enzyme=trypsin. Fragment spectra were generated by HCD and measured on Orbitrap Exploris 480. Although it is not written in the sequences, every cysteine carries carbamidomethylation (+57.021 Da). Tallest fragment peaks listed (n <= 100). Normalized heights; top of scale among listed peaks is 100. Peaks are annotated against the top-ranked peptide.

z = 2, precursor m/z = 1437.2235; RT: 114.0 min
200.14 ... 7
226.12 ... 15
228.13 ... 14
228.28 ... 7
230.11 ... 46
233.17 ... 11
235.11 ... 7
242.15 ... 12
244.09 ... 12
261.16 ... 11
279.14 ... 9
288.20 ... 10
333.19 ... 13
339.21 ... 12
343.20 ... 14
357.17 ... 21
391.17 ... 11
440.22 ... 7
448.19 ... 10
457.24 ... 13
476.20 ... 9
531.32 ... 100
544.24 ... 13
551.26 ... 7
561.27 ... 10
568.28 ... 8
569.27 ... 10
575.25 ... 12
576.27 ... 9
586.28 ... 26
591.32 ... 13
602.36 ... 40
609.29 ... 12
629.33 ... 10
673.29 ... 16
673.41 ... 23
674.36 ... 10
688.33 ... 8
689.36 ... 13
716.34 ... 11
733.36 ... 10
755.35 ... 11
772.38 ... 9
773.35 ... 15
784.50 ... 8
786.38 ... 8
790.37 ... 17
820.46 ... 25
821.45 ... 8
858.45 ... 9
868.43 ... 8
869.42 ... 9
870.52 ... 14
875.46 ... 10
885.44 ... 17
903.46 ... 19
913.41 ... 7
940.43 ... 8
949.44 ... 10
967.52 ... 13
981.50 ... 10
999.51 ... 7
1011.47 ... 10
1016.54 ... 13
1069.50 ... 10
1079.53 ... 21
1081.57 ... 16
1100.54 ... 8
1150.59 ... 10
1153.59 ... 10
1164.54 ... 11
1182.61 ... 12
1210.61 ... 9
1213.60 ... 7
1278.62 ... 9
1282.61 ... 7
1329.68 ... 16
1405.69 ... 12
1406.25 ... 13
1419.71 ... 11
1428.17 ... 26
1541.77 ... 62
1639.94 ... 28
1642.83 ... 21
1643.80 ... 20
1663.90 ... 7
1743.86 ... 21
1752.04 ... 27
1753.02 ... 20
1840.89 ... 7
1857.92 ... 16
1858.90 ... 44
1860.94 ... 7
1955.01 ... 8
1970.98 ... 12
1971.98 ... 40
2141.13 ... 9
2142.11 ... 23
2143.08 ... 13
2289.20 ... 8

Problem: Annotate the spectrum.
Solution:
200.14: int. LN-CO
228.13: int. LN
230.11: b(2)
242.15: int. QL
244.09: int. NE
343.20: b(3)
357.17: int. LNE
440.22: b(4)-NH3
457.24: b(4)
531.32: y(5)
568.28: b(5)-H2O
569.27: b(5)-NH3
586.28: b(5)
602.36: y(6)
716.34: b(6)-NH3
733.36: b(6)
772.38: b(7)-H2O
773.35: b(7)-NH3
790.37: b(7)
820.46: y(8)
885.44: b(8)-H2O
903.46: b(8)
967.52: y(9)
999.51: b(9)-NH3
1016.54: b(9)
1081.57: y(10)
1182.61: y(11)
1213.60: b(11)-H2O
1329.68: y(12)
1541.77: y(14)
1642.83: y(15)
1743.86: y(16)
1840.89: y(17)-NH3
1857.92: y(17)
1970.98: y(18)
2141.13: y(20)

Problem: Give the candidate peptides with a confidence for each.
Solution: TQLNEFGIINTTPDFTNFFAAPSSIK - very high

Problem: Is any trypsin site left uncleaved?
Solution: No missed cleavages.

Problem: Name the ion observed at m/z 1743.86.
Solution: That peak, m/z 1743.86, is y(16): the last 16 residues (TTPDFTNFFAAPSSIK), charge 1+.

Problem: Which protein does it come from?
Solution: Apolipophorin protein (I, G1UIS8), residues 2672 to 2697.